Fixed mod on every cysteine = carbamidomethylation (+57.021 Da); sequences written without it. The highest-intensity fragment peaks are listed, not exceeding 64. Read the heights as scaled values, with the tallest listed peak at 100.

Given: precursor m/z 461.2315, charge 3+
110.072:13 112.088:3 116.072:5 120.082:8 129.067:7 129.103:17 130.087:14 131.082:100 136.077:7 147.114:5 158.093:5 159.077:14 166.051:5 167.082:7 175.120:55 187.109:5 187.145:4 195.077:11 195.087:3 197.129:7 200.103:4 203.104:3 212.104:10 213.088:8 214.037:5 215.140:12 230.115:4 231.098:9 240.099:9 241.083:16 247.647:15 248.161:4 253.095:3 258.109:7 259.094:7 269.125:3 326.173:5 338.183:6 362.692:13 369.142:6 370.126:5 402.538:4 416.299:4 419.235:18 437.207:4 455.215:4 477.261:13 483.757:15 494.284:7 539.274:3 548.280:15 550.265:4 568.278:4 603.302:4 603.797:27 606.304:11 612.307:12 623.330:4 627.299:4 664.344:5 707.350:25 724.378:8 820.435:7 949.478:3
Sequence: SAQEEITEYRR
Probability correct: 0.99
Close rivals: none close
Modified residues: none
Formula: C57H92N18O22
Precursor mass error: +6.7 ppm
Share of listed intensity explained: 73%
Cleavages seen: 8 of 10
Source protein: Neurofilament heavy polypeptide (NEFH, P12036)
Protein's organism: Homo sapiens
Explained peaks: 131.082 a2, 175.120 y1, 603.797 y9-NH3++, 707.350 y5-NH3, 419.235 y6++, 241.083 EE-H2O internal, 483.757 y7++, 247.647 y3++, 548.280 y8++, 159.077 b2, 477.261 y3-NH3, 362.692 y5++, 215.140 IT internal, 612.307 y9++, 606.304 y4-NH3, 231.098 TE internal, 240.099 QE-H2O internal, 213.088 TE-H2O internal, 724.378 y5, 494.284 y3, 136.077 Y immonium, 197.129 IT-H2O internal, 820.435 y6-NH3, 259.094 EE internal, 258.109 QE internal, 158.093 y1-NH3, 550.265 TEYR internal, 187.145 IT-CO internal, 230.115 QE-CO internal, 200.103 AQ internal, 603.302 y9-H2O++, 623.330 y4, 203.104 TE-CO internal, 539.274 y8-H2O++, 269.125 b3-H2O, 949.478 y7-NH3, 112.088 R-NH3 immonium

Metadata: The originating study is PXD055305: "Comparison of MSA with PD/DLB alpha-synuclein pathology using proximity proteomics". The specimen is from Homo sapiens. The sample: material: post-mortem brain sections (striatum and midbrain, pooled); extract: streptavidin bead capture of BAR-biotinylated proteins. The proteins had been digested by trypsin. Which instrument and fragmentation? Orbitrap Fusion and HCD.